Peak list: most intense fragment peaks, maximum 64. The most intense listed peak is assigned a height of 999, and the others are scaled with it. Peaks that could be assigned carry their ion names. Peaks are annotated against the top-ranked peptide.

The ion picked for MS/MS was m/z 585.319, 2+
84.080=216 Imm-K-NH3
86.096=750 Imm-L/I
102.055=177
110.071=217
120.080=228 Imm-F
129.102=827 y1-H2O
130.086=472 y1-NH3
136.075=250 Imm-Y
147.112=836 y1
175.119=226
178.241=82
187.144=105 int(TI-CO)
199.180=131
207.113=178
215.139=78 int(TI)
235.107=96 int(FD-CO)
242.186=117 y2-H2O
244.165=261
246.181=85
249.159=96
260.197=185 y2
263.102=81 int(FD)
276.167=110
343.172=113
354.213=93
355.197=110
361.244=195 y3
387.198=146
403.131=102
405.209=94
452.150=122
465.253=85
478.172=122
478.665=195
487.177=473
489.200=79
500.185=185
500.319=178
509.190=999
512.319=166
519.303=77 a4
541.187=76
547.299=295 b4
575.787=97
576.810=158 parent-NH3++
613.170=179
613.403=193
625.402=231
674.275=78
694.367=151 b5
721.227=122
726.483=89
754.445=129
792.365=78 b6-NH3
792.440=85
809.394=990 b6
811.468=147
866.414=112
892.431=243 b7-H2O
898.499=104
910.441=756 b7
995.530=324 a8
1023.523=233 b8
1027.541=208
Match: RNYIFDTIK
How sure: 0.99
Chemical formula: C54H84N14O15; Calculated monoisotopic mass: 1168.6241 Da; Share of listed intensity explained: 54%; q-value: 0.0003; Order not shown by the fragments: R1-I4
Looks chimeric with: IRELLEGSELIKQPK (3+, m/z 585.01): y2 (244.165), y4 (500.319), b4 (512.319), y5 (613.403), b5 (625.402), y6 (726.483), b6 (754.445), b7 (811.468), b8 (898.499), b9 (1027.541)

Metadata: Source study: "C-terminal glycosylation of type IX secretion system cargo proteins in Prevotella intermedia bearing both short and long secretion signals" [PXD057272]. Species sampled: Prevotella intermedia ATCC 25611 = DSM 20706. Sample conditions: strain: ATCC 25611; medium: brain-heart infusion and tryptic soy broth with hemin, vitamin K and cysteine; time: 24 h growth. Proteolysis: trypsin. Source instrument: Orbitrap Fusion Lumos.